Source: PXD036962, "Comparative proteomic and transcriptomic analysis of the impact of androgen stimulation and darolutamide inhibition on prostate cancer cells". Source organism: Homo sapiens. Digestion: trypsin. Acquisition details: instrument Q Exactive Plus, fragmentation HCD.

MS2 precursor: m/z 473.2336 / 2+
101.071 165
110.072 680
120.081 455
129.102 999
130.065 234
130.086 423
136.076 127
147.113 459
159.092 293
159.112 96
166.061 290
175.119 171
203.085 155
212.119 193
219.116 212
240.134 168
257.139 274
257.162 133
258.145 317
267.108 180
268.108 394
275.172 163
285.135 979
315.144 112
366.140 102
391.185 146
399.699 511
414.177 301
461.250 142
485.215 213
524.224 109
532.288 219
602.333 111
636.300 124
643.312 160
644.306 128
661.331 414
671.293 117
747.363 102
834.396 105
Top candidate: FHEAWQK, 99%
Molecular formula: C45H60N12O11 | Calculated mass: 944.4505 Da | Bond coverage: 6 of 6 | Protein: CTP synthase 2 (CTPS2, Q9NRF8) | Taxon: Homo sapiens | Measured neutral mass: 944.453 Da | Order not shown by the fragments: none
Marked peaks:
- y1, 147.113
- y2, 275.172
- y3, 461.250
- y4, 532.288
- y5, 661.331
- y6++, 399.699
- b2, 285.135
- b3, 414.177
- b4, 485.215
- b5, 671.293
- y1-H2O, 129.102
- y1-NH3, 130.086
- y2-H2O, 257.162
- y2-NH3, 258.145
- y5-NH3, 644.306
- y6-NH3++, 391.185
- a2, 257.139
- int HE, 267.108
- int WQ, 315.144
- int HEAW, 524.224
- imm Q, 101.071
- imm H, 110.072
- imm F, 120.081
- imm W, 159.092